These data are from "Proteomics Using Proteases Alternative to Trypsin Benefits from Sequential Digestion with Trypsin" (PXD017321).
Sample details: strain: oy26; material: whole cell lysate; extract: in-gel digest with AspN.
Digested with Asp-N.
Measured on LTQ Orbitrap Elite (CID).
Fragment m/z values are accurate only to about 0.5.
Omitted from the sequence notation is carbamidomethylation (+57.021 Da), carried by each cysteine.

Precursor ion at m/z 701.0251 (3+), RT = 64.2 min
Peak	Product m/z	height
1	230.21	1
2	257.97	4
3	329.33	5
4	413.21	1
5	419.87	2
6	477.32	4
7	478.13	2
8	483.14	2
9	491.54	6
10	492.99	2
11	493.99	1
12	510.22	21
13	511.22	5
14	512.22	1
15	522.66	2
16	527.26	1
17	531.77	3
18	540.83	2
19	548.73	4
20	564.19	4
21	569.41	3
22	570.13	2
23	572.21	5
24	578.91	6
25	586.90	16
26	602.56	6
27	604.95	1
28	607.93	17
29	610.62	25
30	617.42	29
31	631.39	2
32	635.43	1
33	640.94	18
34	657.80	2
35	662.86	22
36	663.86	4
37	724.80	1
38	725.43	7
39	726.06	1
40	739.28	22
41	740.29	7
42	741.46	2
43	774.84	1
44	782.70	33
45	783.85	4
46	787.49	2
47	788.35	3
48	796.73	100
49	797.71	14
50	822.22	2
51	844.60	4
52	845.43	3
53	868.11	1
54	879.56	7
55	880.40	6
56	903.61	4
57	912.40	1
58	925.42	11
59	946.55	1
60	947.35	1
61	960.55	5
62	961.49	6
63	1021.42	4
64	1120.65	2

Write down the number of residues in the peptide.
It contains 19 residues.

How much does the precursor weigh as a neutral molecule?
Mass (neutral) 2100.053 Da, computed as (m/z − 1.00728) × 3.

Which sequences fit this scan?
DTRVTTLGHVQRGGIPCAY
Posterior probability: 0.99

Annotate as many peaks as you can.
- b9++, 491.54
- y4+, 510.22
- b10++, 540.83
- b17+++, 617.42
- b18+++, 640.94
- y18+++, 662.86
- b7+, 787.49
- b15++, 796.73
- b8+, 844.60
- b8+ isotope, 845.43
- b17++, 925.42
- b18++, 960.55
- y9+, 1021.42

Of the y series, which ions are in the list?
y4, y9 and y18.

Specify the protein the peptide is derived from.
ATP-dependent 6-phosphofructokinase (pfk1, O42938), residues 470 to 488.